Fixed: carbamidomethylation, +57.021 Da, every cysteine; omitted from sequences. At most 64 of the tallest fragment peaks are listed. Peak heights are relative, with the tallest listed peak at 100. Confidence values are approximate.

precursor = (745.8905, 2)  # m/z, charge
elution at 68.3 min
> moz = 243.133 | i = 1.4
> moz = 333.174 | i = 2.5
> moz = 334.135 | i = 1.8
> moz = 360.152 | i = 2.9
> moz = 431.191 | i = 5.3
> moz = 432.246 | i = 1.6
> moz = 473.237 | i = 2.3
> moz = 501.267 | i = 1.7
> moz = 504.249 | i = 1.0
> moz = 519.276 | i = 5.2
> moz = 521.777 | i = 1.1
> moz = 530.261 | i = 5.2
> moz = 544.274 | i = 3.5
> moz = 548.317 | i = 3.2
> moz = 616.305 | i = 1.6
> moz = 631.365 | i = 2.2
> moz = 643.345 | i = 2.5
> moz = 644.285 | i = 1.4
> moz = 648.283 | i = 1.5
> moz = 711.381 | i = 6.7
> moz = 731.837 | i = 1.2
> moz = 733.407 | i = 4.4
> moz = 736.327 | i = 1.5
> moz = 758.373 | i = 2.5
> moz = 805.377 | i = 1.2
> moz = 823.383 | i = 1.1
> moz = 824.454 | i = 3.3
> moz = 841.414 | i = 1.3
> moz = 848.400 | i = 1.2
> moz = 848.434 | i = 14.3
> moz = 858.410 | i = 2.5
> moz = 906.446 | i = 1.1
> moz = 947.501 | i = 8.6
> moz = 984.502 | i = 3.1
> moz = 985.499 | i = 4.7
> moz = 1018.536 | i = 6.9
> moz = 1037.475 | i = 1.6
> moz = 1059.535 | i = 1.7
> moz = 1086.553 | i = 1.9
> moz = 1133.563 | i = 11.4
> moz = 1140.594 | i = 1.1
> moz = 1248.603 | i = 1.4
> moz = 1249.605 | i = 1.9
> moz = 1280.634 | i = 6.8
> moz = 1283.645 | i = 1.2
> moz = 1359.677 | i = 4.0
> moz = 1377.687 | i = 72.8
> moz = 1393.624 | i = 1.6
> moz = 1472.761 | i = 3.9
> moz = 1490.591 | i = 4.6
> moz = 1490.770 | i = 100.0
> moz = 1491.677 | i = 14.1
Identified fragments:
- 333.174: y3
- 360.152: internal PFD
- 431.191: internal PFDA
- 432.246: y4
- 473.237: b4
- 501.267: y5-H2O
- 519.276: y5
- 530.261: internal PFDAV
- 544.274: b5
- 643.345: b6
- 733.407: y7
- 758.373: b7
- 841.414: b8-H2O
- 848.434: y8
- 947.501: y9
- 1018.536: y10
- 1059.535: b10
- 1133.563: y11
- 1140.594: b11-H2O
- 1280.634: y12
- 1359.677: y13-H2O
- 1377.687: y13
- 1490.770: parent
Plausible peptides:
#1 IPFDAVDTISVEGK (confidence 0.99)
Modified residues: none
Chemical formula: C67H107N15O23
Monoisotopic mass: 1489.7664 Da
Share of listed intensity explained: 78%
Order not fixed by the main ion series: T8-I9, E12-K14
Probably mixed in: IEYTCIYPYIR/2 at m/z 745.87, with b2 243.133, y4 548.317, y5 711.381, y7 984.502, y9 1248.603

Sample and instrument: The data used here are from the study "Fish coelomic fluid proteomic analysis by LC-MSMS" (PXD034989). Protein digestion was performed with trypsin. The instrument was timsTOF Pro.